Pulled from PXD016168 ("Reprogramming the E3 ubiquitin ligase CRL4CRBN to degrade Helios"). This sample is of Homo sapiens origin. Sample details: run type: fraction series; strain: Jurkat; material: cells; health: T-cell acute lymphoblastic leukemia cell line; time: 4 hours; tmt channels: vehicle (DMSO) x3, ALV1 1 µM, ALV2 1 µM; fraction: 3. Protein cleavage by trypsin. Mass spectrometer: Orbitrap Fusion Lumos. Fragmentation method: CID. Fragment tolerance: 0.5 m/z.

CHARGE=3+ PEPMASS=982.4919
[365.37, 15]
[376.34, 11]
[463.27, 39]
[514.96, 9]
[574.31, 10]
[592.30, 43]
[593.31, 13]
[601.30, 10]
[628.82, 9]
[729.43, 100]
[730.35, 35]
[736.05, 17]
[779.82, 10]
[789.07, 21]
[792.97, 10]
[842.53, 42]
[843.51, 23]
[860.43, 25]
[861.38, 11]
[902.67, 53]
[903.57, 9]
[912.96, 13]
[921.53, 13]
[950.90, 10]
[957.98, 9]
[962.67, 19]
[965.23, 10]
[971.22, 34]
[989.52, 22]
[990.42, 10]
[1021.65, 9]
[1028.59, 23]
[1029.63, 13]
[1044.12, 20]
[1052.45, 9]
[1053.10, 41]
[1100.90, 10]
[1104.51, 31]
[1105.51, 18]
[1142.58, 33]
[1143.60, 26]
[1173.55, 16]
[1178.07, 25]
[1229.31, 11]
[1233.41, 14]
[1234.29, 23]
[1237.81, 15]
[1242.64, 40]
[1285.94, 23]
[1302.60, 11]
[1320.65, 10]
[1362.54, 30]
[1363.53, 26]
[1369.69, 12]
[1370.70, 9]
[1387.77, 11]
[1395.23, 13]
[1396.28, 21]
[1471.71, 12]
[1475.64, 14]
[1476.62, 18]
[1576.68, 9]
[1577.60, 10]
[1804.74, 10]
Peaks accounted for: y1 +K(tmt) = 376.34 | y2 +S = 463.27 | y3 +E = 592.30 | y5 +LH = 842.53 | y6 +W = 1028.59 | y6++ = 514.96 | y7 +N = 1142.58 | y9 +NL = 1369.69 | y10++ +T = 736.05 | y13++ +EEL = 921.53 | y18++ = 1173.55 | y19++ +E = 1237.81 | y20++ +E = 1302.60 | b3 +(tmt)-LEE = 601.30 | b6 +GAM = 860.43 | b7 +E = 989.52 | b8 +D = 1104.51 | b10 +EE = 1362.54 | b11 +L = 1475.64 | b12 +T = 1576.68 | b12++ = 789.07 | b14++ +NL = 902.67 | b16++ +NW = 1052.45 | b20++ = 1285.94 | y3-H2O = 574.31 | b12-H2O++ = 779.82 | y4++ or b5++ = 365.37 | y4 or b5 = 729.43 | y3 isotope = 593.31 | y5 isotope = 843.51 | b6 isotope = 861.38 | b7 isotope = 990.42 | y6 isotope = 1029.63 | b8 isotope = 1105.51 | y7 isotope = 1143.60 | b10 isotope = 1363.53 | y9 isotope = 1370.70 | b12 isotope = 1577.60
Rank 1: (tmt)-LEEGAMEDEELTNLNWLHESK(tmt) [secure, 99%]
Theoretical neutral mass: 2944.4530 Da | Mass error: +0.3 ppm | Intensity explained: 65% | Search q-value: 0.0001 | Protein: Forkhead box protein N3 (FOXN3, O00409) | Location: 50-70 | Protein's organism: Homo sapiens | Neutral mass: 2944.454 Da | Order not fixed by the main ion series: G4-M6, N13-L14, L17-H18